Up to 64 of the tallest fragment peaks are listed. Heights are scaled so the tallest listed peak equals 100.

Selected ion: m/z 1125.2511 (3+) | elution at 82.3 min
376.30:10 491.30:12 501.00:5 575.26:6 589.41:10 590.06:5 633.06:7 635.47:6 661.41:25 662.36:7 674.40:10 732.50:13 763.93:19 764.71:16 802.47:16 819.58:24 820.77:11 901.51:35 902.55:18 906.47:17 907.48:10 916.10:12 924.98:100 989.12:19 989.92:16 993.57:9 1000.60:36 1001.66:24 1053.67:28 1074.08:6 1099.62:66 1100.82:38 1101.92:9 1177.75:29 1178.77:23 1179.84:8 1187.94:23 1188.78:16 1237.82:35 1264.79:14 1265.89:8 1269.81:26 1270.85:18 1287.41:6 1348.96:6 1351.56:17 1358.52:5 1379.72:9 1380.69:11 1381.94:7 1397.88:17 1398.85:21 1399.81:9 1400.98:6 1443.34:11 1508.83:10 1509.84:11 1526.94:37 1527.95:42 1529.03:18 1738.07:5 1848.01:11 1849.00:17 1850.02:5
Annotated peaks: 1527.95 is b14+i; 1526.94 is b14; 1000.60 is b10; 901.51 is b9; 1177.75 is y10; 1269.81 is b12; 661.41 is y4; 1001.66 is b10+i; 819.58 is y6; 1178.77 is y10+i; 1187.94 is y20²⁺; 989.12 is y17²⁺ or b18-H2O²⁺; 763.93 is b14²⁺; 902.55 is b9+i; 1270.85 is b12+i; 1397.88 is b13; 906.47 is y7; 802.47 is b8; 1264.79 is y11; 732.50 is y5; 491.30 is y2; 1509.84 is b14-NH3; 1380.69 is b13-NH3; 820.77 is y6+i; 1848.01 is y16; 907.48 is y7+i; 376.30 is y1; 674.40 is b6; 589.41 is y10²⁺; 1508.83 is y13; 993.57 is y8; 1379.72 is y12; 1265.89 is y11+i; 662.36 is y4+i; 633.06 is y11²⁺; 635.47 is b12²⁺; 575.26 is b5; 501.00 is b10²⁺
Leading candidate: (+229.16)-SGGGSVGAVVVK(+42.01)QEPLEEDSPSSSSAGLDK(+229.16)
P(correct): 0.99
Other candidates: -
Elemental formula: C137[13C]8H239N35[15N]2O54 | Precursor mass error: +0.4 ppm | Matched intensity: 57% | Bonds covered: 19 of 29 | Protein match: Fos-related antigen 2 (FOSL2, P15408)

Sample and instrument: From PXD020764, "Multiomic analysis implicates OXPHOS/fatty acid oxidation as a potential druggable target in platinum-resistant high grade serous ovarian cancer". The material is from Homo sapiens. Paired high grade serous ovarian cancer cell lines taken from three patients before and after acquiring platinum resistance were treated with carboplatin (8 and 24 hours) or vehicle, in biological triplicate, and profiled by multiomics to find pathways linked to resistance. These runs are the acetylome of the cell lines, multiplexed as six TMT-10plex groups, each with a pooled bridge channel. Recorded for this sample: material: cells; health: high grade serous ovarian cancer; extract: acetyl-lysine peptide enrichment (acetylome); multiplexed conditions: cell line pairs (platinum-sensitive and resistant), carboplatin 8 h, 24 h or vehicle, plus bridge channel. Proteolysis: trypsin. Setup: Orbitrap Fusion, CID. Fragment masses are of low resolution, good to about 0.5 m/z.